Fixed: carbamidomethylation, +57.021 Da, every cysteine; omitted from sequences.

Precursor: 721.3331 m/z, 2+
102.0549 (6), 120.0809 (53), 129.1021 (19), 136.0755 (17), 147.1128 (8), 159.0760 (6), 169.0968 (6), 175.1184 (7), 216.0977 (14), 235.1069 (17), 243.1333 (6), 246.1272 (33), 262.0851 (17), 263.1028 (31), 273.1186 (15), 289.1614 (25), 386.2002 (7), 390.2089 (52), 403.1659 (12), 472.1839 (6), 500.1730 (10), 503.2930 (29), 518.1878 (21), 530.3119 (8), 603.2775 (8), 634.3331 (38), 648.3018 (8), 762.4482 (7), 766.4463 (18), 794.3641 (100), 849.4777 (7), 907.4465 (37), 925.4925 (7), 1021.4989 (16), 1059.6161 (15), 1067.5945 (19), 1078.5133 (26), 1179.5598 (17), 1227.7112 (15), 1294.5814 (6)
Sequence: FDTGNLCMITGGR, probability 0.99
Theoretical neutral mass: 1440.6490 Da | Precursor error: +1.9 ppm | Share of listed intensity explained: 68% | Cleavages seen: 11 of 12 | Source protein: 40S ribosomal protein S4 (100115802, A0A7M7G1B5) | Position in protein: 175-187 | Order taken from the database: none
Ions assigned:
  794.3641 y7
  120.0809 immonium F
  390.2089 y4
  634.3331 y6
  907.4465 y8
  263.1028 b2
  503.2930 y5
  1078.5133 y10
  289.1614 y3
  518.1878 b5-NH3
  1179.5598 y11
  235.1069 a2
  1021.4989 y9
  273.1186 internal-TGN
  216.0977 internal-TGG
  648.3018 b6
  175.1184 y1
  386.2002 internal-TGNL
  159.0760 internal-TG
  1294.5814 y12

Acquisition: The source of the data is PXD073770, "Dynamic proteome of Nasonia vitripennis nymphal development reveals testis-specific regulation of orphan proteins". The origin of the sample is Nasonia vitripennis. The protease here was trypsin. MS instrument: Q Exactive HF.